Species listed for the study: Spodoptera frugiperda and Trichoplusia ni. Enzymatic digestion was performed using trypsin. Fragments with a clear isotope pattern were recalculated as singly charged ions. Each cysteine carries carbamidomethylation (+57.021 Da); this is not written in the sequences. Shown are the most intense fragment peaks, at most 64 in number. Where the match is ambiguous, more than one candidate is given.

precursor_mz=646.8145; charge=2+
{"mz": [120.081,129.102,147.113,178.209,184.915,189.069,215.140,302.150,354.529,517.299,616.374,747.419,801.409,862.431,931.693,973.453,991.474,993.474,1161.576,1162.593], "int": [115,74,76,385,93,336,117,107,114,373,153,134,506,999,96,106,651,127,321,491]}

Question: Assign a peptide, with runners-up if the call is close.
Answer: MGLEDMVEQLK 0.99

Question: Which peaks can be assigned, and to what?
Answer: {"y1-H2O": 129.102, "y1": 147.113, "b2": 189.069, "b3": 302.150, "y4": 517.299, "y5": 616.374, "y6": 747.419, "y7": 862.431, "y8-H2O": 973.453, "y8": 991.474, "y10": 1161.576}

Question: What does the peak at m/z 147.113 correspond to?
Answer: It is y1 at m/z 147.113: the last residue (K), charge 1+.